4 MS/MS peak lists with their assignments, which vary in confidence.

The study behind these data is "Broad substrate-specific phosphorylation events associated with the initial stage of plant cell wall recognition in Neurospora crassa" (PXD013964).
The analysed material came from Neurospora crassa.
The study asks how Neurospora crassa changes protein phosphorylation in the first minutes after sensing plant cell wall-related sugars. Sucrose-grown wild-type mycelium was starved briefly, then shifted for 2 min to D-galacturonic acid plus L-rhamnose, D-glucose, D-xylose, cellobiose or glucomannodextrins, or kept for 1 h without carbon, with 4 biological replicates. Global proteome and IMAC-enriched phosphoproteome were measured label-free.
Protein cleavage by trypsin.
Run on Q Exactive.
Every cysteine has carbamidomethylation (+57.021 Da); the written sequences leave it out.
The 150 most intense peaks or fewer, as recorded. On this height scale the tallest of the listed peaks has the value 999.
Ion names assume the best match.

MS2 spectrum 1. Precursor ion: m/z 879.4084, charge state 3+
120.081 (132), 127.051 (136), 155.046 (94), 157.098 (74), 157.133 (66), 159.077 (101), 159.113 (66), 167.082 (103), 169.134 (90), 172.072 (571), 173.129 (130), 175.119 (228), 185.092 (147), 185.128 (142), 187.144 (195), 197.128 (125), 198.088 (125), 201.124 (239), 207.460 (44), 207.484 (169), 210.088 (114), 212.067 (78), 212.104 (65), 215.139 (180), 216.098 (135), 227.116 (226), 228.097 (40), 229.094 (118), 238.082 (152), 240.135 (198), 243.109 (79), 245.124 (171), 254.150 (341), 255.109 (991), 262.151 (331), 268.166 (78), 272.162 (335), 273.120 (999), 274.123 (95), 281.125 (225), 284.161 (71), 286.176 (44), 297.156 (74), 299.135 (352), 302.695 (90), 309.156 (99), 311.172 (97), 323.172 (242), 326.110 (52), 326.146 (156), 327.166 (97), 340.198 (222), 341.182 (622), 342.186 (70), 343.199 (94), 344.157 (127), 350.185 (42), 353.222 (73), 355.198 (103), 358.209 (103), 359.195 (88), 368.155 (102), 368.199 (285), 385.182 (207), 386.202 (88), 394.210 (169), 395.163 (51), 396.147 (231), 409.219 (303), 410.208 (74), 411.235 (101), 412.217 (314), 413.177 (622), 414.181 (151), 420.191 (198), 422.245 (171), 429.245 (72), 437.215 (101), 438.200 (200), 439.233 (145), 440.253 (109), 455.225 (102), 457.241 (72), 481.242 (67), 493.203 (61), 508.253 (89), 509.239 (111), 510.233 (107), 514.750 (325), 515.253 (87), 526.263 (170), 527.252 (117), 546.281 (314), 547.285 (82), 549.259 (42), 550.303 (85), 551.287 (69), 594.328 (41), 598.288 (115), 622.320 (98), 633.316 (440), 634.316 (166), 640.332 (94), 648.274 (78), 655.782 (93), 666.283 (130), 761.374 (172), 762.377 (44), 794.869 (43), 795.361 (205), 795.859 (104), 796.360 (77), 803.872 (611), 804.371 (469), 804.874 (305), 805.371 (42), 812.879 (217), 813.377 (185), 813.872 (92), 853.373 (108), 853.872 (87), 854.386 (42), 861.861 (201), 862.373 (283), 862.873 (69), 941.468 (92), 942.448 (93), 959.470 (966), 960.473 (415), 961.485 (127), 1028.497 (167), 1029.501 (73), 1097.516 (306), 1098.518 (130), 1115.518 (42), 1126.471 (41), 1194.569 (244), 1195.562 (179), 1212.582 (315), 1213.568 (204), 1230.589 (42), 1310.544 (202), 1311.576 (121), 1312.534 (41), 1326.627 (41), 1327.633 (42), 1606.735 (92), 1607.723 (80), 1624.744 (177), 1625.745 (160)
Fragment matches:
* 175.119 = y1 +R
* 262.151 = y2 +S
* 409.219 = y3 +F
* 546.281 = y4 +H
* 633.316 = y5 +S
* 761.374 = y6 +Q
* 959.470 = y8 +PT
* 1126.471 = y9 +S[Phospho]
* 1310.544 = y11 +PS
* 655.782 = y11²⁺
* 861.861 = y15²⁺
* 172.072 = b2 +GN
* 273.120 = b3 +T
* 386.202 = b4 +L
* 457.241 = b5 +A
* 941.468 = y8-H2O
* 942.448 = y8-NH3
* 1028.497 = y9-H3PO4
* 514.750 = y9-H3PO4²⁺
* 1115.518 = y10-H3PO4
* 1212.582 = y11-H3PO4
* 1326.627 = y12-H3PO4
* 1624.744 = y15-H3PO4
* 812.879 = y15-H3PO4²⁺
* 155.046 = b2-NH3
* 255.109 = b3-H2O
* 368.199 = b4-H2O
* 439.233 = b5-H2O
* 526.263 = b6-H2O
* 527.252 = b6-NH3
* 640.332 = b7-NH3
* 245.124 = a3
* 358.209 = a4
* 429.245 = a5
* 157.098 = int PS-CO
* 157.133 = int LA-CO
* 159.077 = int AS
* 167.082 = int PS-H2O
* 169.134 = int VP-CO
* 173.129 = int SI-CO
* 185.092 = int PS
* 185.128 = int LA
* 187.144 = int TL-CO
* 197.128 = int VP
* 198.088 = int NT-H2O
* 201.124 = int SI
* 212.104 = int NP
* 215.139 = int TL
* 216.098 = int NT
* 229.094 = int NN
* 254.150 = int LAS-H2O
* 268.166 = int TLA-H2O
* 272.162 = int LAS
* 281.125 = int PSN-H2O
* 284.161 = int SVP
* 286.176 = int TLA
* 299.135 = int PSN
* 309.156 = int PTQ-H2O
* 326.146 = int NNP
* 327.166 = int PTQ
* 343.199 = int ASIA
* 355.198 = int ASVP
* 359.195 = int SIAS
* 413.177 = int PSNN
* 510.233 = int PSNNP
* 120.081 = F immonium
* 274.123 = b3 M+1
* 414.181 = int PSNN M+1
* 515.253 = y9-H3PO4²⁺ M+1
* 547.285 = y4 M+1
* 634.316 = y5 M+1
* 762.377 = y6 M+1
* 813.377 = y15-H3PO4²⁺ M+1
* 813.872 = y15-H3PO4²⁺ M+2
* 960.473 = y8 M+1
* 961.485 = y8 M+2
* 1029.501 = y9-H3PO4 M+1
* 1327.633 = y12-H3PO4 M+1
* 1625.745 = y15-H3PO4 M+1
Potential peptides:
* GNTLASIASVPSNNPSS[Phospho]PTQSHFSR (0.98)
Share of listed intensity explained: 61%
Protein's organism: Neurospora crassa

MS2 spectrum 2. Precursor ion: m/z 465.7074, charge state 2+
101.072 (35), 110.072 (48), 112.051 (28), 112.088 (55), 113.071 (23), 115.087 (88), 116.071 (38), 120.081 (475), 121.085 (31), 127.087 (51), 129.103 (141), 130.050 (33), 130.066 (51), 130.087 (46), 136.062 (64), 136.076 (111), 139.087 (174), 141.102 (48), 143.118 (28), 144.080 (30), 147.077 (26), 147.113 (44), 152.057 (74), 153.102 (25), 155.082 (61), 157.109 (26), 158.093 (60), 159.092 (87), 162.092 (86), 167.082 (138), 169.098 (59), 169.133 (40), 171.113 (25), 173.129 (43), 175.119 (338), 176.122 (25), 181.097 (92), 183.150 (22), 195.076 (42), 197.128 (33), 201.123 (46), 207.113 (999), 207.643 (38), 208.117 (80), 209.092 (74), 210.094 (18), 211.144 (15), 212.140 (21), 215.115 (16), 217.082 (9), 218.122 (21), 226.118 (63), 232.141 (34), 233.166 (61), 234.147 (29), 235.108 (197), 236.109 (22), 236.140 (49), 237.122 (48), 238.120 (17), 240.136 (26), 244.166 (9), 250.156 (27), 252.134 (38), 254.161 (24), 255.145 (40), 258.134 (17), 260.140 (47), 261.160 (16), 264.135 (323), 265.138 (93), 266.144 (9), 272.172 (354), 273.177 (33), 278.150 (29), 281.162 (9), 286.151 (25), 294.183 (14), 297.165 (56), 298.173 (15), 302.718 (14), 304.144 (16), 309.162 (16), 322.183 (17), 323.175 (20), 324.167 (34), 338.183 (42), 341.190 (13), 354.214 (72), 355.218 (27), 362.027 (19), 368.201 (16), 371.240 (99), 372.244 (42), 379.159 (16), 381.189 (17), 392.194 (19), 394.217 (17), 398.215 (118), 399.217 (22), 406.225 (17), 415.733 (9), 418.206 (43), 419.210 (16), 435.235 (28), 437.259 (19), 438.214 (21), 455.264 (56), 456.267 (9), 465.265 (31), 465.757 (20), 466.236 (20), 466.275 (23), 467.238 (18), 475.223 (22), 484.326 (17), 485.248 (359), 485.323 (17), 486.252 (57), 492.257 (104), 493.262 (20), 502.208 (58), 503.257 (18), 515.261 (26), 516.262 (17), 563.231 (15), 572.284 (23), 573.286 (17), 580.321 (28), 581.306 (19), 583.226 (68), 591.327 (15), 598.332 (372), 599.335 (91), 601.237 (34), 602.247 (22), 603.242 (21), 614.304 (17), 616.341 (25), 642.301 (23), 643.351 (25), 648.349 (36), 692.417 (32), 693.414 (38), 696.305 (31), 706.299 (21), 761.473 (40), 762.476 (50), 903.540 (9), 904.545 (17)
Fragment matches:
* 175.119 = y1 +R
* 272.172 = y2 +P
* 583.226 = y5 +SGS[Phospho]
* 696.305 = y6 +L
* 235.108 = b2 +SF
* 157.109 = y1-H2O
* 158.093 = y1-NH3
* 254.161 = y2-H2O
* 255.145 = y2-NH3
* 341.190 = y3-H3PO4
* 398.215 = y4-H3PO4
* 485.248 = y5-H3PO4
* 598.332 = y6-H3PO4
* 207.113 = a2
* 173.129 = int LS-CO
* 201.123 = int LS
* 233.166 = int FL-CO
* 261.160 = int FL
* 112.088 = R-NH3 immonium
* 120.081 = F immonium
* 121.085 = F immonium M+1
* 176.122 = y1 M+1
* 208.117 = a2 M+1
* 236.109 = b2 M+1
* 273.177 = y2 M+1
* 399.217 = y4-H3PO4 M+1
* 486.252 = y5-H3PO4 M+1
* 599.335 = y6-H3PO4 M+1
Potential peptides:
* SFLSGS[Phospho]PR (0.75)
* SFLS[Phospho]GSPR (0.25)
These differ only in where the modification sits.
Protein's organism: Neurospora crassa

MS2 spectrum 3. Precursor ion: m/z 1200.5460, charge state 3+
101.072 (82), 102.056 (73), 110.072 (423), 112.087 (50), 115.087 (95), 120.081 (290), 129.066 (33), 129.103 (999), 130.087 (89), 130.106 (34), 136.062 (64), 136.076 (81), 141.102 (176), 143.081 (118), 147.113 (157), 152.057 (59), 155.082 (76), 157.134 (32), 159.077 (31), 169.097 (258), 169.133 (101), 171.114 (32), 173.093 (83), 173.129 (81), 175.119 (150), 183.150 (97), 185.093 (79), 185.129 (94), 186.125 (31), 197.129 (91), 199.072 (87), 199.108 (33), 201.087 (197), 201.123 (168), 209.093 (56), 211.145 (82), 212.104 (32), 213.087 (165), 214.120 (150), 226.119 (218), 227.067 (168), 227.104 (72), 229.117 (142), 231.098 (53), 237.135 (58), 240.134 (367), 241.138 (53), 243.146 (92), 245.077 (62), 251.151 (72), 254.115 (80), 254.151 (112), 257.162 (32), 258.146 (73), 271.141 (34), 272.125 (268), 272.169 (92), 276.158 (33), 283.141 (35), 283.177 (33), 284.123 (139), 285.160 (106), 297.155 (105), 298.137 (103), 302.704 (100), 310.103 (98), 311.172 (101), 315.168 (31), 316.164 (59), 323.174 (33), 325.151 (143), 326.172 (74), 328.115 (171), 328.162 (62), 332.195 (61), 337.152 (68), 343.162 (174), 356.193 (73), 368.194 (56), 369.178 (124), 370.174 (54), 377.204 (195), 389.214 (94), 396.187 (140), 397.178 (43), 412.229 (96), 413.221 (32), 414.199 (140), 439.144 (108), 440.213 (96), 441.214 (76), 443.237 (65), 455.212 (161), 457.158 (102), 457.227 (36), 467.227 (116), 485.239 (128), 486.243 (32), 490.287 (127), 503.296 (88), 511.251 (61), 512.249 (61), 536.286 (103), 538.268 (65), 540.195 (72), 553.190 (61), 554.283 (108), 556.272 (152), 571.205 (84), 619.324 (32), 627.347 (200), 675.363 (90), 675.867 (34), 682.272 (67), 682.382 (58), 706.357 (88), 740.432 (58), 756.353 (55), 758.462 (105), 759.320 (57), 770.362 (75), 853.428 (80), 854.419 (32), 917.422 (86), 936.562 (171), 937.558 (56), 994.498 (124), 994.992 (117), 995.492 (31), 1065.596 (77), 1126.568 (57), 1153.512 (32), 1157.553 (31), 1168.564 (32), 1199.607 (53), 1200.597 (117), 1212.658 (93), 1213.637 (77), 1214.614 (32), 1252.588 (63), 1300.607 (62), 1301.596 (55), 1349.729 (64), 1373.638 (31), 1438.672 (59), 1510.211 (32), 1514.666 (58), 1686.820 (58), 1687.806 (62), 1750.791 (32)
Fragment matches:
* 147.113 = y1 +K
* 276.158 = y2 +E
* 377.204 = y3 +T
* 490.287 = y4 +L
* 627.347 = y5 +H
* 740.432 = y6 +I
* 936.562 = y8 +PV
* 1065.596 = y9 +E
* 1212.658 = y10 +F
* 1349.729 = y11 +H
* 675.363 = y11²⁺
* 201.087 = b2 +EA
* 272.125 = b3 +A
* 343.162 = b4 +A
* 414.199 = b5 +A
* 485.239 = b6 +A
* 556.272 = b7 +A
* 756.353 = b9 +AE
* 1514.666 = b16
* 129.103 = y1-H2O
* 130.087 = y1-NH3
* 258.146 = y2-H2O
* 237.135 = y4-NH3²⁺
* 994.498 = y17-H3PO4²⁺
* 1373.638 = y24-H3PO4²⁺
* 254.115 = b3-H2O
* 325.151 = b4-H2O
* 396.187 = b5-H2O
* 467.227 = b6-H2O
* 538.268 = b7-H2O
* 102.056 = a1
* 173.093 = a2
* 315.168 = a4
* 214.120 = int AAA
* 326.172 = int EPV
* 110.072 = H immonium
* 120.081 = F immonium
* 130.106 = y1-H2O M+1
* 486.243 = b6 M+1
* 675.867 = y11²⁺ M+1
* 937.558 = y8 M+1
* 994.992 = y17-H3PO4²⁺ M+1
* 995.492 = y17-H3PO4²⁺ M+2
Potential peptides:
* EAAAAAAAEKGEEDEAPES[Phospho]EDVHFEPVIHLTEK (0.99)
Share of listed intensity explained: 40%
Protein's organism: Neurospora crassa

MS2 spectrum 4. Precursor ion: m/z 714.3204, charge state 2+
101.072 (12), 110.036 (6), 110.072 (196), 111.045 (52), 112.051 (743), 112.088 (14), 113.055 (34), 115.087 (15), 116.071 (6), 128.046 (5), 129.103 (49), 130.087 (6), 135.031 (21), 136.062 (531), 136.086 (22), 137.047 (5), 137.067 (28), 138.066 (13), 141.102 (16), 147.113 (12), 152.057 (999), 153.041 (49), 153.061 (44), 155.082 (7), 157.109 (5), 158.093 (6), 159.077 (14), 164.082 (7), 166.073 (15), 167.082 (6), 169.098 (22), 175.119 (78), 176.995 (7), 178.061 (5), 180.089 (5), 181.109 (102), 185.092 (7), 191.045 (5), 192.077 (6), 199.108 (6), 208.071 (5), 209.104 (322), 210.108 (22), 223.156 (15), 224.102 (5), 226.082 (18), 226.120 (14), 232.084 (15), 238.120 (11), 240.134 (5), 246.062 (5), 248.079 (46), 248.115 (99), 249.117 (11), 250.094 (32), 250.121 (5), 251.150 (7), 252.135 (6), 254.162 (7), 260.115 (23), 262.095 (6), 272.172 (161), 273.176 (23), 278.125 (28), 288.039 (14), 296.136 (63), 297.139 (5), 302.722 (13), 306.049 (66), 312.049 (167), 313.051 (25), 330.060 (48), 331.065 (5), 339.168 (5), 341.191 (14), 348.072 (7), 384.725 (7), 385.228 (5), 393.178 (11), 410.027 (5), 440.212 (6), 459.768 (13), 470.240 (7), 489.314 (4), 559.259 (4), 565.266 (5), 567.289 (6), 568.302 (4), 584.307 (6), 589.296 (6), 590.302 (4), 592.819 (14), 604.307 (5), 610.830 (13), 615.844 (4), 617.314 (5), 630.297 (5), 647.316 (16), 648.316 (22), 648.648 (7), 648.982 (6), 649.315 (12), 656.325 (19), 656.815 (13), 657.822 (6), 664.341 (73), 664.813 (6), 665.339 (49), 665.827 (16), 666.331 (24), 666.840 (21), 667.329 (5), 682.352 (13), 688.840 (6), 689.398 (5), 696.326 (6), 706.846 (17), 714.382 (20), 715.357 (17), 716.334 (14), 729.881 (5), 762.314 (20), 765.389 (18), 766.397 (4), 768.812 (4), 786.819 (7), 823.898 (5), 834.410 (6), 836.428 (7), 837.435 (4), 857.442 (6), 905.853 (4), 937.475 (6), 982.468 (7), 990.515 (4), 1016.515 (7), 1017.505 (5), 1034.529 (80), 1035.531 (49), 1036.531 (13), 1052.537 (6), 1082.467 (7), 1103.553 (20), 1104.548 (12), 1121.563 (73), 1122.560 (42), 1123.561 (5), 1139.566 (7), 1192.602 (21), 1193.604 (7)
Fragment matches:
* 175.119 = y1 +R
* 272.172 = y2 +P
* 762.314 = y6
* 209.104 = b2 +HA
* 296.136 = b3 +S
* 157.109 = y1-H2O
* 158.093 = y1-NH3
* 254.162 = y2-H2O
* 341.191 = y3-H3PO4
* 470.240 = y4-H3PO4
* 567.289 = y5-H3PO4
* 664.341 = y6-H3PO4
* 765.389 = y7-H3PO4
* 836.428 = y8-H3PO4
* 937.475 = y9-H3PO4
* 1034.529 = y10-H3PO4
* 1121.563 = y11-H3PO4
* 1192.602 = y12-H3PO4
* 278.125 = b3-H2O
* 648.316 = b7-H2O
* 181.109 = a2
* 110.072 = H immonium
* 112.088 = R-NH3 immonium
* 210.108 = b2 M+1
* 273.176 = y2 M+1
* 297.139 = b3 M+1
* 649.315 = b7-H2O M+1
* 665.339 = y6-H3PO4 M+1
* 766.397 = y7-H3PO4 M+1
* 837.435 = y8-H3PO4 M+1
* 1035.531 = y10-H3PO4 M+1
* 1036.531 = y10-H3PO4 M+2
* 1122.560 = y11-H3PO4 M+1
* 1123.561 = y11-H3PO4 M+2
* 1193.604 = y12-H3PO4 M+1
Potential peptides:
* HASPTATPPES[Phospho]PR (0.95)
Share of listed intensity explained: 28%
Protein's organism: Neurospora crassa